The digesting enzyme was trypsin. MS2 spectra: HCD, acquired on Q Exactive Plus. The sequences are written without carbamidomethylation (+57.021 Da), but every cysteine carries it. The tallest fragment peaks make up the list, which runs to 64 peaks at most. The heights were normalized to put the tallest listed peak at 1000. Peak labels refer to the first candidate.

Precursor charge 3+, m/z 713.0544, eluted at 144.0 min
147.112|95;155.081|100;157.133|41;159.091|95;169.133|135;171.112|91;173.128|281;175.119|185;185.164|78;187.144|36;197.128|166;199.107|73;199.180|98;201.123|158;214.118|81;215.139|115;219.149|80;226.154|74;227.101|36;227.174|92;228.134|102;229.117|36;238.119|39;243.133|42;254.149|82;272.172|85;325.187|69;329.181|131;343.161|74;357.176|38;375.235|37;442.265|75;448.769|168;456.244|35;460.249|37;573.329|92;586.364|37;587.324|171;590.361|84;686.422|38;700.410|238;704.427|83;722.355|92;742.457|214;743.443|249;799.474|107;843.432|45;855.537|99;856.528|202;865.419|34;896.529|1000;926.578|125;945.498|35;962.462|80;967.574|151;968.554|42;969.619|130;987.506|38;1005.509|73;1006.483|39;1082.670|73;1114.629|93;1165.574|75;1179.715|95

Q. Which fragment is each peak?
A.
y(1) +R: 175.119
y(5): 587.324
y(6) +I: 700.410
y(7) +V: 799.474
y(8) +P: 896.529
y(8)++: 448.769
y(9) +A: 967.574
y(10) +F: 1114.629
b(2) +TV: 201.123
b(3) +Q: 329.181
b(4) +L: 442.265
b(9)-H2O: 1005.509
b(9)-NH3: 1006.483
a(2): 173.128
int. GP: 155.081
int. PV-CO: 169.133
int. VA: 171.112
int. PV: 197.128
int. PT: 199.107
int. VQ: 228.134

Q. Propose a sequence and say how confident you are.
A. TVQLYGPTYFAPVINQVAR [near certain, 99%]
Likely interfering peptide: VNELLLGILSPTR (2+, m/z 712.93): b(2) 214.118, b(3) 343.161, b(4) 456.244, y(4) 460.249, y(6) 686.422, y(7) 743.443, y(8) 856.528